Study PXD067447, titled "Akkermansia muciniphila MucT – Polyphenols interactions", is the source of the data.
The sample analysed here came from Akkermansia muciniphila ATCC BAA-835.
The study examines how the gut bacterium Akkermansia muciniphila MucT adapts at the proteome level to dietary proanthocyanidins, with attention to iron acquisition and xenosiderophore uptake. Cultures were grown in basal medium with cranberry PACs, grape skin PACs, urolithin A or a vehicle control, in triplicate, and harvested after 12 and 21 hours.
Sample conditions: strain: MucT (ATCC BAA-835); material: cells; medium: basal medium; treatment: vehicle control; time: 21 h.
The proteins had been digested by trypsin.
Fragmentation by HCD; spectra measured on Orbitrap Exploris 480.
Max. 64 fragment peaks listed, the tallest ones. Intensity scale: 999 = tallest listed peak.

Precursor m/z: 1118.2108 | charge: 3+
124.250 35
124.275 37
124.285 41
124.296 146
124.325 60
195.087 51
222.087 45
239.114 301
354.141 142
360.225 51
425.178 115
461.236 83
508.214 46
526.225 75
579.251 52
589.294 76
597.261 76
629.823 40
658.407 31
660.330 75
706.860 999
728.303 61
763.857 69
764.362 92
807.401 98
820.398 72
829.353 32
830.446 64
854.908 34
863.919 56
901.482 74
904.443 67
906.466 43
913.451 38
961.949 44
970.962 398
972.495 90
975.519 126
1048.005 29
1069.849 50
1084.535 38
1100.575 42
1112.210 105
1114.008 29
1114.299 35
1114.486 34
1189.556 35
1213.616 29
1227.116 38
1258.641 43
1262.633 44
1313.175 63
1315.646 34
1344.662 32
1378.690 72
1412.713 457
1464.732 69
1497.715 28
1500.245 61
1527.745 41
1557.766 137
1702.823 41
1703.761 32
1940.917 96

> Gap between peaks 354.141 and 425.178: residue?
The residue mass of alanine (A) is 71.037, which matches the gap of 71.037.

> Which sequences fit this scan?
THDATAMTAAERGVNISVDPGPADSVSARDAAAK
Certainty: 99%

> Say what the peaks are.
239.11 (b2) | 354.14 (b3) | 360.23 (y4) | 425.18 (b4) | 508.21 (b5-18) | 526.23 (b5) | 579.25 (b6-18) | 597.26 (b6) | 629.82 (y13^2) | 706.86 (y15^2) | 728.30 (b7) | 763.86 (b15^2) | 764.36 (b15^2 iso1) | 820.40 (b16^2) | 829.35 (b8) | 854.91 (b17-18^2) | 863.92 (b17^2) | 904.44 (b18-18^2) | 913.45 (b18^2) | 961.95 (b19-18^2) | 970.96 (b19^2) | 975.52 (y10) | 1048.01 (b21^2) | 1084.54 (y33^3) | 1112.21 (prec-18^3) | 1189.56 (b24^2) | 1227.12 (y25^2) | 1258.64 (y13) | 1262.63 (y26^2) | 1313.18 (y27^2) | 1315.65 (y14) | 1378.69 (y28^2) | 1412.71 (y15) | 1464.73 (y30^2) | 1500.25 (y31^2) | 1527.75 (y16) | 1557.77 (y32^2) | 1940.92 (b19)